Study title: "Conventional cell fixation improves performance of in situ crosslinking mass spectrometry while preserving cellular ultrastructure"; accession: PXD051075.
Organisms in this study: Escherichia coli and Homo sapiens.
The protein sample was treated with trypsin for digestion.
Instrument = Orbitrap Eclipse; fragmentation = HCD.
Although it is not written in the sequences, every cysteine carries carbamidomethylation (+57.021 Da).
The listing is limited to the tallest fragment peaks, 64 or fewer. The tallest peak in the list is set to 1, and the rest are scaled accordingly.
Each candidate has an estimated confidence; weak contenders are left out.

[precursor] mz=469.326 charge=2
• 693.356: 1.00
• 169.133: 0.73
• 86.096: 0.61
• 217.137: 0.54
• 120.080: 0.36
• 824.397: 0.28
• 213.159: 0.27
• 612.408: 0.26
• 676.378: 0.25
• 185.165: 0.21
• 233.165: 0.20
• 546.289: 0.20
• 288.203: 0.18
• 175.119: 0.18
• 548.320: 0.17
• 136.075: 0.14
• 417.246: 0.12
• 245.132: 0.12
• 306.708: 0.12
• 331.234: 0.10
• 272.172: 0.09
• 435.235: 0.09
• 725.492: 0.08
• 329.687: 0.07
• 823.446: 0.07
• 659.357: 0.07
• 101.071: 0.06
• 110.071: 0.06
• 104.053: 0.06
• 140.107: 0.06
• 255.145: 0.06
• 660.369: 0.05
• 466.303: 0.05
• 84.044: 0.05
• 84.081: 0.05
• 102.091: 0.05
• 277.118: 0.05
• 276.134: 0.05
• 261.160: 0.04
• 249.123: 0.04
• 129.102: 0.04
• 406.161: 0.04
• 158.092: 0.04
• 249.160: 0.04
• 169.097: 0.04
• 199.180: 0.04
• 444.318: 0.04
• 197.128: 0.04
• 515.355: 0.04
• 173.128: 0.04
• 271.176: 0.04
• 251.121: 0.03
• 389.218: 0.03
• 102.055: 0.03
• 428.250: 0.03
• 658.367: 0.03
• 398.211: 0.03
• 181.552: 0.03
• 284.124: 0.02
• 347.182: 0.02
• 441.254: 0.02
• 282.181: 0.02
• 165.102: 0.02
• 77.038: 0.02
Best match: VLLPAIK(+56.03)K
Posterior probability: 75%
Also possible: none
Matched peaks: Imm-K-17 (84.081) | Imm-L/I (86.096) | y1-18 (129.102) | a2 (185.165) | b2 (213.159) | internal LPA (282.181) | y5(2+) (306.708) | y2 (331.234) | y3 (444.318) | internal PAIK(+56.03) (466.303) | y4 (515.355) | y5 (612.408) | y6 (725.492)